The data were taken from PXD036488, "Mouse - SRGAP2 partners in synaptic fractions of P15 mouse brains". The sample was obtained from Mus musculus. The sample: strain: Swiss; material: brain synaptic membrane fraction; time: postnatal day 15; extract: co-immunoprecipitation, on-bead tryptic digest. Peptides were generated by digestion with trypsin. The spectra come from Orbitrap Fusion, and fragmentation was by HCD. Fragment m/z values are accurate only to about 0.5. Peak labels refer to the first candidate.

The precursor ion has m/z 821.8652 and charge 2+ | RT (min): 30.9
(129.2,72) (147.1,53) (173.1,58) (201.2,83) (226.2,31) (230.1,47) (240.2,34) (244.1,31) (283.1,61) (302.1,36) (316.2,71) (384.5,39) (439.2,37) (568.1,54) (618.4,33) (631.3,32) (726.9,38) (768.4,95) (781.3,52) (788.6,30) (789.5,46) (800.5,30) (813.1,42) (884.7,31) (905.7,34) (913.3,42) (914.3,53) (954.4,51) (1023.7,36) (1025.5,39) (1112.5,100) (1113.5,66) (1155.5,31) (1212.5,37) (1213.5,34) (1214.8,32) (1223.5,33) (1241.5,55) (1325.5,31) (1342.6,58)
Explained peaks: 147.1 y1 +K, 439.2 y3 +YE, 568.1 y4 +E, 768.4 y6 +AE, 954.4 y7 +W, 1025.5 y8 +A, 1112.5 y9 +S, 1241.5 y10 +E, 1342.6 y11 +T, 173.1 b2 +AT, 618.4 b6, 129.2 y1-18, 283.1 b3-18, 813.1 p-18^2, 1113.5 y9 iso1
Sequence: ATQTESAWAEEYEK
Match probability: 99%
Other contenders: nothing close
Modifications: none | Precursor mass error: +0.0 ppm | Cleavages seen: 10 of 13 | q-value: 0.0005 | Source protein: Protein FAM117B (Fam117b, Q3U3E2) | Residues: 245-258 | Order taken from the database: A1-T2, A9-E10, Y12-E13